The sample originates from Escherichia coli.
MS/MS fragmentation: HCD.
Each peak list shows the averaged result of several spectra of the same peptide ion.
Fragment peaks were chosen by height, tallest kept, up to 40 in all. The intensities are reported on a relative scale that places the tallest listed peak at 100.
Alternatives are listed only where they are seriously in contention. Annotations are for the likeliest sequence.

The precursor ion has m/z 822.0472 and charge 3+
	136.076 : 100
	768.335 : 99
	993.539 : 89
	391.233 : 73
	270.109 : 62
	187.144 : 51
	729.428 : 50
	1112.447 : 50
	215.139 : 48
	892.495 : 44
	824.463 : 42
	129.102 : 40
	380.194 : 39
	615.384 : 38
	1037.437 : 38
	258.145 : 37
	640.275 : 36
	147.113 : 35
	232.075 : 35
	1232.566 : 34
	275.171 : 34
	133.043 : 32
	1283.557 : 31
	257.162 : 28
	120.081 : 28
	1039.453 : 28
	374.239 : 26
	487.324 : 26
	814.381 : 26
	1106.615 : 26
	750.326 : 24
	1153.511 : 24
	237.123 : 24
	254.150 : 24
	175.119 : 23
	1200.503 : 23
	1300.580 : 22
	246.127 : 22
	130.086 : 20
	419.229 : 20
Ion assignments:
m/z 136.08: immonium Y
m/z 993.54: y9
m/z 270.11: PGD internal
m/z 729.43: y7
m/z 892.50: y8
m/z 129.10: y1-H2O
m/z 615.38: y6
m/z 1037.44: b18-NH3²⁺
m/z 258.15: y2-NH3
m/z 147.11: y1
m/z 1232.57: p²⁺
m/z 275.17: y2
m/z 133.04: immonium C(cam)
m/z 257.16: y2-H2O
m/z 374.24: y3
m/z 487.32: y4
m/z 1106.62: y10
m/z 130.09: y1-NH3
Peptide call: E[Glu->pyro-Glu]LHM[Oxidation]EQPGDYC[Carbamidomethyl]ITYNGALVQK - probable, 90%
PTMs: cyclisation to pyroglutamate on E1, oxidation on M4 and carbamidomethylation on C11
Formula: C107H162N28O35S2
Calculated mass: 2463.1199 Da
Explained intensity: 49%
Backbone bonds with an ion: 9 of 20
Protein: Sugar phosphatase YidA (yidA, P0A8Y5)
Taxon: Escherichia coli